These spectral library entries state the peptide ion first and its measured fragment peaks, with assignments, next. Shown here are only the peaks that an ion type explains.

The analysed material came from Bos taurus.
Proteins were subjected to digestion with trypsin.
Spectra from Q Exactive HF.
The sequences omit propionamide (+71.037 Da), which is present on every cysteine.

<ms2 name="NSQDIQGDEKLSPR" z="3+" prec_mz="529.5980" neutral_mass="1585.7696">
<mass_to_charge>158.09 174.09 175.12 201.12 202.08 244.09 272.17 356.21 359.20 451.24 472.29 506.26 506.76 515.27 571.81 600.38 629.32 629.83 658.30 684.34 684.84 901.47 1029.52</mass_to_charge>
<abundance>24 66 63 37 75 27 47 55 80 41 75 36 84 59 50 34 83 89 28 36 47 100 33</abundance>
<ann>"y1-NH3" "a2" "y1" "int(LS)" "b2" "int(QD)" "y2" "y6-H2O++" "y3" "y8++" "y4" "y9-H2O++" "y9-NH3++" "y9++" "y10++" "y5" "y11++" "y11++ M+1" "b12++" "y12-H2O++" "y12-NH3++" "y8" "y9"</ann>
</ms2>
Est. probability: 99%